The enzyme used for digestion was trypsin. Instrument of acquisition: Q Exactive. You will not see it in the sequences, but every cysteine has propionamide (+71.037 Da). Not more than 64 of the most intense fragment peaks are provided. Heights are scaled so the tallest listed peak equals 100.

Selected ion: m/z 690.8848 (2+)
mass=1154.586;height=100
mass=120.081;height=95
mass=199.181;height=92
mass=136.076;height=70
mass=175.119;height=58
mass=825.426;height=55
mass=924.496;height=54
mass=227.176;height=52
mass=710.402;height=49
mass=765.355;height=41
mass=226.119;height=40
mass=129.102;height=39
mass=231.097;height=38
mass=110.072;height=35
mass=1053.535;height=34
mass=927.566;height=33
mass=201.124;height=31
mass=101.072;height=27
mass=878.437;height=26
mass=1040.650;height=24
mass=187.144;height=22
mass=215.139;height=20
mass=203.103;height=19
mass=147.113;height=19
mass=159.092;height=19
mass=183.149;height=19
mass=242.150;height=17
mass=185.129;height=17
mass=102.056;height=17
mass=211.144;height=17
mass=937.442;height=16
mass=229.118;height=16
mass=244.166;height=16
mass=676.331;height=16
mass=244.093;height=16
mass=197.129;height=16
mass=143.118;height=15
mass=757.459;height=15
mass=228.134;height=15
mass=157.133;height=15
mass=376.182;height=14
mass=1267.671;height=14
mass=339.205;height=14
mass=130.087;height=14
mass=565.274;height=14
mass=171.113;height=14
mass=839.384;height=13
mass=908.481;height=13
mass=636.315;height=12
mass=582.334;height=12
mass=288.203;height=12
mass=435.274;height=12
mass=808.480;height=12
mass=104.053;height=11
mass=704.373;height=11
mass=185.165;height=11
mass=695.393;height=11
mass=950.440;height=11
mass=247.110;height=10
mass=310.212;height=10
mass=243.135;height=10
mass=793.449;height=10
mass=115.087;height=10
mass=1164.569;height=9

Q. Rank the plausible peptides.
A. ILTEVDQFFIR (0.90)

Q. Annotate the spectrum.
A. 175.119 is y1, 288.203 is y2, 435.274 is y3, 710.402 is y5, 825.426 is y6, 924.496 is y7, 1053.535 is y8, 1154.586 is y9, 1267.671 is y10, 227.176 is b2, 310.212 is b3-H2O, 199.181 is a2, 187.144 is int LT-CO, 197.129 is int LT-H2O, 201.124 is int EV-CO, 203.103 is int TE-CO, 215.139 is int LT, 229.118 is int EV, 231.097 is int TE, 244.093 is int DQ, 101.072 is imm(Q), 102.056 is imm(E), 120.081 is imm(F)

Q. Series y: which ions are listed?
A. y1, y2, y3, y5, y6, y7, y8, y9 and y10.

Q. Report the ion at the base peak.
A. The signal at m/z 1154.586 corresponds to y9, namely the last 9 residues (TEVDQFFIR), charge 1+.